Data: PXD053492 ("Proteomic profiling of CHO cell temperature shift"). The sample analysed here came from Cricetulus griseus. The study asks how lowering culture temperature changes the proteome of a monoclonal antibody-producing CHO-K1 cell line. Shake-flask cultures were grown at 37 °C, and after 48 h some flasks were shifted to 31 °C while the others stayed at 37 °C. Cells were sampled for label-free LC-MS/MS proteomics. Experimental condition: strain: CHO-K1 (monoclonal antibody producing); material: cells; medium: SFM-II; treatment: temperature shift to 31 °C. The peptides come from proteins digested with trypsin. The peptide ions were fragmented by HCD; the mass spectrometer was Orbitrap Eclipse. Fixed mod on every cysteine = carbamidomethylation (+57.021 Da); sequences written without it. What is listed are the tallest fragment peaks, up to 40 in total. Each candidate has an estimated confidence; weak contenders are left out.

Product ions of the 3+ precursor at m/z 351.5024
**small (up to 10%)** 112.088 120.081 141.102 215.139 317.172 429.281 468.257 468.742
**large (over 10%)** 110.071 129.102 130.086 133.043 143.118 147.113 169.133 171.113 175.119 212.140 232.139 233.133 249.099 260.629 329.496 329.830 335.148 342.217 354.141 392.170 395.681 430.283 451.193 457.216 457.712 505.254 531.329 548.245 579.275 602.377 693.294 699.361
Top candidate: SEHPPLCGR (confidence 0.99)
Formula: C43H69N15O14S; Monoisotopic mass: 1051.4869 Da; Error: -1.5 ppm; Matched intensity: 35%; Protein: Splicing factor 3B subunit 3 (Sf3b3, G3HAF4); Organism: Cricetulus griseus; Neutral mass: 1051.485 Da; Order taken from the database: S1-H3
Peak annotations: 110.071: Imm-H | 112.088: Imm-R-NH3 | 133.043: Imm-C(cam) | 175.119: y1 | 232.139: y2 | 354.141: b3 | 392.170: y3 | 451.193: b4 | 505.254: y4 | 548.245: b5 | 699.361: y6